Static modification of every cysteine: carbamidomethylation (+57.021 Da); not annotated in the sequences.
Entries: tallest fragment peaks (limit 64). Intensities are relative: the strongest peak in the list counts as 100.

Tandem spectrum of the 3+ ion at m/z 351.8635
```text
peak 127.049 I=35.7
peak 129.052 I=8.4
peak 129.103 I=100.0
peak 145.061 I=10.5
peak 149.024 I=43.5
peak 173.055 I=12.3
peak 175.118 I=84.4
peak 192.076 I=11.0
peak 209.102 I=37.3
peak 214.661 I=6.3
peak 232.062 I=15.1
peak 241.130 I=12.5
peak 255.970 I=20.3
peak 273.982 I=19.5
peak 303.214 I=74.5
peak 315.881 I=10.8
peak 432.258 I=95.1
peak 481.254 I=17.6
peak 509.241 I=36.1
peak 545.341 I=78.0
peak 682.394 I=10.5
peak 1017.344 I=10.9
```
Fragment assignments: 432.258 -> y_3, 175.118 -> y_1, 545.341 -> y_4, 303.214 -> y_2, 209.102 -> internal-AH, 509.241 -> b_5, 173.055 -> b_2, 682.394 -> y_5, 145.061 -> a_2
Peptide: GDKAHIEKR 0.99
Chemical formula: C44H76N16O14
Theoretical neutral mass: 1052.5727 Da
Error: -3.8 ppm
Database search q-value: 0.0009
Precursor neutral mass: 1052.569 Da
Order not fixed by the main ion series: G1-D2, K3-A4

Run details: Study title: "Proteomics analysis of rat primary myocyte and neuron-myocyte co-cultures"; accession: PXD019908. Derived from Rattus norvegicus. Proteins were cut into peptides with trypsin. Instrument: Q Exactive.